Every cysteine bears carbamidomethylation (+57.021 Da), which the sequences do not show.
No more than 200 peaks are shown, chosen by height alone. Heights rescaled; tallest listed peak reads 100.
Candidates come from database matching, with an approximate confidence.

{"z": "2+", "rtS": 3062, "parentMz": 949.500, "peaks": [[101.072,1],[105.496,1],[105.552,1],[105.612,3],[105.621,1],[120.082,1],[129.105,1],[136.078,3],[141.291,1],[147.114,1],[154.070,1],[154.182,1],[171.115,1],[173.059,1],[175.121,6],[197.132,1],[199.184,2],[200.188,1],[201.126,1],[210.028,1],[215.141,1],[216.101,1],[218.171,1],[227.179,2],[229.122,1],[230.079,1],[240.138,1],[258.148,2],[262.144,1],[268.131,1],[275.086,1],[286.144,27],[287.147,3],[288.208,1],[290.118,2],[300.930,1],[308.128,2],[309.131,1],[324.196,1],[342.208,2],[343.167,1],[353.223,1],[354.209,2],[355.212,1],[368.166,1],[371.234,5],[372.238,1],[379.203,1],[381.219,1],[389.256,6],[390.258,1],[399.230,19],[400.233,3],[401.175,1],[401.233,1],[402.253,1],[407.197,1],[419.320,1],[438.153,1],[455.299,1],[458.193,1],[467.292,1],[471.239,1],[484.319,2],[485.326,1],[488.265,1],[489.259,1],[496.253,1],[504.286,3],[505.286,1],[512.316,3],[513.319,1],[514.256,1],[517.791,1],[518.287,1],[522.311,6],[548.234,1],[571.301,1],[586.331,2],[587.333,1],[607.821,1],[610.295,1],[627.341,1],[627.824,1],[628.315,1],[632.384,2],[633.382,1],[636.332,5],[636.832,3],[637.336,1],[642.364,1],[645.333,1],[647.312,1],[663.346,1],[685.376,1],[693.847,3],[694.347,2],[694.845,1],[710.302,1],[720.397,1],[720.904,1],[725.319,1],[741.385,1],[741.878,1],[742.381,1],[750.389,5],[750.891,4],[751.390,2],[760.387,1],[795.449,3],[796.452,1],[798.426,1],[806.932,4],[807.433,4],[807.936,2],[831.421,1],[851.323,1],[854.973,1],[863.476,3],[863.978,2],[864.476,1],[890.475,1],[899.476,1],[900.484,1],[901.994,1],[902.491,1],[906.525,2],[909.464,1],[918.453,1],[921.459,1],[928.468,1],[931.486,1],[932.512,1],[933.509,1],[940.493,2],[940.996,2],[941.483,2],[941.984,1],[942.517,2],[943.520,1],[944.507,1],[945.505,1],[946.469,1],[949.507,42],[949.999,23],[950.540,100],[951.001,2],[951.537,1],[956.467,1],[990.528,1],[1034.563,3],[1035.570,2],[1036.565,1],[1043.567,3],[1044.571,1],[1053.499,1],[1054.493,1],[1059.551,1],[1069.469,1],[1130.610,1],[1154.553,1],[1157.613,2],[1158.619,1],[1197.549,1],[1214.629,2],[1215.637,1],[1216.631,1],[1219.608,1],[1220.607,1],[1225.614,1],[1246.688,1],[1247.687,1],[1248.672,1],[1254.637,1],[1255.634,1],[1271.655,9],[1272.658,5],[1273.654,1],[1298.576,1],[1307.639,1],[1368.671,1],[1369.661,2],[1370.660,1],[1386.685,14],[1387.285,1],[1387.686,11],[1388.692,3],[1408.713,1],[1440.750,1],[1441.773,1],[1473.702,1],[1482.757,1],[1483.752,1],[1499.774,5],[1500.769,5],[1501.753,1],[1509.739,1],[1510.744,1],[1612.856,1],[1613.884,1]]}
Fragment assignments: 120.082 (imm. F); 136.078 (imm. Y); 173.059 (b2); 175.121 (y1); 197.132 (internal-TI-H2O); 199.184 (internal-IL-CO); 200.188 (internal-IL-CO M+1); 201.126 (internal-DI-CO); 215.141 (internal-TI); 216.101 (internal-NT); 227.179 (internal-IL); 229.122 (internal-DI); 230.079 (internal-DGG); 258.148 (a3); 268.131 (b3-H2O); 286.144 (b3); 287.147 (b3 M+1); 288.208 (y2); 342.208 (internal-DIL); 343.167 (internal-IDGG); 371.234 (a4); 372.238 (a4 M+1); 381.219 (b4-H2O); 389.256 (y3); 390.258 (y3 M+1); 399.230 (b4); 400.233 (b4 M+1); 401.233 (b4 M+2); 407.197 (internal-YKD); 484.319 (a5); 485.326 (a5 M+1); 504.286 (y4); 505.286 (y4 M+1); 512.316 (b5); 513.319 (b5 M+1); 607.821 (y10(2+)); 627.341 (b6); 627.824 (y11-NH3(2+)); 632.384 (y5); 633.382 (y5 M+1); 636.332 (y11(2+)); 636.832 (y11(2+) M+1); 637.336 (y11(2+) M+2); 693.847 (y12(2+)); 694.347 (y12(2+) M+1); 694.845 (y12(2+) M+2); 741.385 (b8); 750.389 (y13(2+)); 750.891 (y13(2+) M+1); 751.390 (y13(2+) M+2); 795.449 (y6); 796.452 (y6 M+1); 798.426 (y14-NH3(2+)); 806.932 (y14(2+)); 807.433 (y14(2+) M+1); 807.936 (y14(2+) M+2); 863.476 (y15(2+)); 863.978 (y15(2+) M+1); 864.476 (y15(2+) M+2); 940.493 (p-H2O(2+)); 940.996 (p-H2O(2+) M+1); 942.517 (y7); 943.520 (y7 M+1); 1043.567 (y8); 1044.571 (y8 M+1); 1157.613 (y9); 1158.619 (y9 M+1); 1214.629 (y10); 1215.637 (y10 M+1); 1216.631 (y10 M+2); 1254.637 (y11-NH3); 1255.634 (y11-NH3 M+1); 1271.655 (y11); 1272.658 (y11 M+1); 1273.654 (y11 M+2); 1368.671 (y12-H2O); 1369.661 (y12-NH3); 1370.660 (y12-NH3 M+1); 1386.685 (y12); 1387.686 (y12 M+1); 1388.692 (y12 M+2); 1482.757 (y13-NH3); 1483.752 (y13-NH3 M+1); 1499.774 (y13); 1500.769 (y13 M+1); 1509.739 (b14); 1510.744 (b14 M+1); 1612.856 (y14)
Candidate: GDILIDGGNTFYKDTIR (confidence 99%)
Explained intensity: 48%; Backbone bonds with an ion: 15 of 16; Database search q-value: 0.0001; Species: Brochothrix thermosphacta; Precursor neutral mass: 1896.985 Da; Residues whose order the peaks leave open: G1-D2

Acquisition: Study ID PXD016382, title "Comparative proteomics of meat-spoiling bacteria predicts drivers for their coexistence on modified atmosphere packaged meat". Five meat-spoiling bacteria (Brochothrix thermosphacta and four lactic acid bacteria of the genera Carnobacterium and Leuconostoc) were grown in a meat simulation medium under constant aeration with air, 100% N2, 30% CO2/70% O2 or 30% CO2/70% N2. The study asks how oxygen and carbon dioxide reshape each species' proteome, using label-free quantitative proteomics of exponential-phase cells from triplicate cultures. Experimental condition: material: bacterial cells; medium: meat simulation medium; time: exponential growth phase. Proteolysis was carried out with trypsin. Acquired on Q Exactive HF-X with HCD.